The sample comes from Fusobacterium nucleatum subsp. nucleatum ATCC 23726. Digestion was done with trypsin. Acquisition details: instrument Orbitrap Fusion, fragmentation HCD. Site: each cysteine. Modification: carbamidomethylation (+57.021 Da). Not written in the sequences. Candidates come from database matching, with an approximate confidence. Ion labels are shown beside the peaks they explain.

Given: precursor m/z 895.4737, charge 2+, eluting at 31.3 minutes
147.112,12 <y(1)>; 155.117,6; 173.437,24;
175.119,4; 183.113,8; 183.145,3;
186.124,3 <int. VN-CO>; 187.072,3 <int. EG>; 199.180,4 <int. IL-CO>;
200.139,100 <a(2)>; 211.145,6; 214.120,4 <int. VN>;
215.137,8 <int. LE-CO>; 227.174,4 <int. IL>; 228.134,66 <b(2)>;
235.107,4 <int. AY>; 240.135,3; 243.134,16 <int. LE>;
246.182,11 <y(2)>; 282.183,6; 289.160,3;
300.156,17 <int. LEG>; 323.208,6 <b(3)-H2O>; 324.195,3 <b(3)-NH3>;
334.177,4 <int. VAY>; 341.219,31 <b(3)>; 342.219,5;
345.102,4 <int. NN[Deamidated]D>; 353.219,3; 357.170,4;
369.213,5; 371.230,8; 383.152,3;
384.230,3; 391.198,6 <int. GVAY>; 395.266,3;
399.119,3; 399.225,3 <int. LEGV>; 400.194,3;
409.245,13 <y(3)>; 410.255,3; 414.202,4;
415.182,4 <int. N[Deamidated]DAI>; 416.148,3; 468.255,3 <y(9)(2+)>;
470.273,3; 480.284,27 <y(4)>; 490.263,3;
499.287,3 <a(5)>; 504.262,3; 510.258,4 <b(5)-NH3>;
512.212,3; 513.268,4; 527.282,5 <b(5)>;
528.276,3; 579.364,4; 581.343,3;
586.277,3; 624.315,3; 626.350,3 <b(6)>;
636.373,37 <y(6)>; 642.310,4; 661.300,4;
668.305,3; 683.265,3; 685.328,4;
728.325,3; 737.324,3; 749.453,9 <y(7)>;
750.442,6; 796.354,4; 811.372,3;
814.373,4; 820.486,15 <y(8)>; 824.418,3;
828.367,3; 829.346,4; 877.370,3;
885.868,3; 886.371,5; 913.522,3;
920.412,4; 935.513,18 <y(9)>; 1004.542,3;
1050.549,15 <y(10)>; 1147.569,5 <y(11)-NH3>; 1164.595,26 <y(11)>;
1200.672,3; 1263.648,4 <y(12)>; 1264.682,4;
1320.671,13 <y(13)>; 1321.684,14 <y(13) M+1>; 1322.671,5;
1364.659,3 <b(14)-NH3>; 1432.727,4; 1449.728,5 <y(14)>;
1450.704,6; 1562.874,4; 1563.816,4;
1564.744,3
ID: NILEGVNN[Deamidated]DAIGVAYVK
Match probability: 98%
Calculated monoisotopic mass: 1788.9258 Da | Backbone bonds with an ion: 14 of 16 | Protein match: Fe(3+) ions import ATP-binding protein FbpC (fbpC, Q8RGC8) | Position in protein: 355-371 | Protein's organism: Fusobacterium nucleatum | Precursor neutral mass: 1788.933 Da | Stretches of unproven order: N1-I2, G12-V13